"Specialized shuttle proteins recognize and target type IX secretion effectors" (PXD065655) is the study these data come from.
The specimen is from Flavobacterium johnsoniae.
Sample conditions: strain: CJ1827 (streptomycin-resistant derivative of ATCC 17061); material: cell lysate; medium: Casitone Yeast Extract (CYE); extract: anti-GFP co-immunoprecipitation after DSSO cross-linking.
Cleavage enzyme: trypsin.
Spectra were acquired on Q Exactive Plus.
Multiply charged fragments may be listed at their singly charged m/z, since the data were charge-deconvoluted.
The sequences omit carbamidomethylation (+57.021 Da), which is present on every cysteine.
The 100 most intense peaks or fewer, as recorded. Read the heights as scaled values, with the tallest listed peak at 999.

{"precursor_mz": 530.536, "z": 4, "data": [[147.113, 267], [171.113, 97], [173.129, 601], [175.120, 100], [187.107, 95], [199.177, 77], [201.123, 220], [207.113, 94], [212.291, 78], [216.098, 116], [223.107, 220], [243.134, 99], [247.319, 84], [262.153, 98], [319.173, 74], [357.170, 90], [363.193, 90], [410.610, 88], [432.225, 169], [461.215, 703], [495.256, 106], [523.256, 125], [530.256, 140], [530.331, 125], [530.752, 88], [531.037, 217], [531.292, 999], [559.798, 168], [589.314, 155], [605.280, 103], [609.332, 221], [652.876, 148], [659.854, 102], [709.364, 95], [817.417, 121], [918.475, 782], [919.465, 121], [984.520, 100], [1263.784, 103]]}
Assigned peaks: 147.113: y(1) +K | 461.215: y(4) +PCG | 589.314: y(5) +K | 817.417: y(7) +DI | 918.475: y(8) +T | 559.798: y(10)++ +SI | 609.332: y(11)++ +V | 659.854: y(12)++ +T | 709.364: b(13)++ | 187.107: y(2)-NH3 | 984.520: b(9)-NH3 | 173.129: int. TV-CO | 201.123: int. TV
Interpretation: VKQFPNSTVSITDIKPCGK
Chance of being right: 99%
Not ruled out: n/a
Formula: C93H155N25O29S
Bonds covered: 9 of 18
Stretches of unproven order: V1-S7, S10-I11, P16-G18